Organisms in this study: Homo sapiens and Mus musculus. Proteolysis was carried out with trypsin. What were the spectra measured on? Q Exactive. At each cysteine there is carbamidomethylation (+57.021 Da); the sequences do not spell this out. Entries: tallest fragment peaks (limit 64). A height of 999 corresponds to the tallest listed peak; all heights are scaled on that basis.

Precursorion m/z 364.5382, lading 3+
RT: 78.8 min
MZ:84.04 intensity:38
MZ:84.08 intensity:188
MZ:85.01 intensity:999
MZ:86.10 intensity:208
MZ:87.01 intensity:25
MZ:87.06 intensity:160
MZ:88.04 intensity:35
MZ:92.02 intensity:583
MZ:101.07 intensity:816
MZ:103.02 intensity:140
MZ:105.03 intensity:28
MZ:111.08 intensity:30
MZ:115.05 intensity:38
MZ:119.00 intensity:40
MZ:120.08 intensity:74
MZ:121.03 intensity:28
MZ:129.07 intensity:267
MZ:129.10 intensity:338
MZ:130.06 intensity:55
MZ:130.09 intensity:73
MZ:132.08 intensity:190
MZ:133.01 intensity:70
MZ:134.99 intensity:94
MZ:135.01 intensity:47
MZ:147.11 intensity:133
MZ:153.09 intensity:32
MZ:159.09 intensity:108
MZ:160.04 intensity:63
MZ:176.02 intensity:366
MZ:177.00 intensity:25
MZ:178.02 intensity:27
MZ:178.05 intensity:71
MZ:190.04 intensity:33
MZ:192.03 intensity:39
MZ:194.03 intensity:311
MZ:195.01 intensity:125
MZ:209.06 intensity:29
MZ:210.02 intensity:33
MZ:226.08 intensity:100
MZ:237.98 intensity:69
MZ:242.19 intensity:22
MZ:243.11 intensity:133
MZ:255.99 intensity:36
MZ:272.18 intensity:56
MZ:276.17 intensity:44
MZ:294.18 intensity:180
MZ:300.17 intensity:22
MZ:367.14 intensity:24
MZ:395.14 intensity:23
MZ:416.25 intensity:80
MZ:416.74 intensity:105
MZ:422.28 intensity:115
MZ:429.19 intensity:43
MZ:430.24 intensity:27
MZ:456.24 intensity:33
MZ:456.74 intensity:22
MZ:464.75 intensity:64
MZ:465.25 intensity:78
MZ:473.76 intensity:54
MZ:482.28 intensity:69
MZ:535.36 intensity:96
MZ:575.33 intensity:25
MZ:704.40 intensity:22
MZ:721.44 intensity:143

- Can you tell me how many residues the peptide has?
  Length: 9 residues.

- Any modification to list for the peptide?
  No, there is none to report.

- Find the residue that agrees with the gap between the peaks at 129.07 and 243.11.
  The separation is 114.04, consistent with asparagine (N) at residue mass 114.04.

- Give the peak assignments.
  immonium Q-17 (84.04), immonium K-17 (84.08), immonium L/I (86.10), immonium N (87.06), a2 (101.07), immonium F (120.08), b2 (129.07), y1-18 (129.10), y1-17 (130.09), y1 (147.11), immonium W (159.09), b3-17 (226.08), b3 (243.11), y2-18 (276.17), y2 (294.18), y6-17(2+) (416.74), y3 (422.28), int. NQW (429.19), y7-17(2+) (473.76), y7(2+) (482.28), y4 (535.36), int. WIKF (575.33), y5 (721.44)

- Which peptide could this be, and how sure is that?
  1) GANQWIKFK: very strong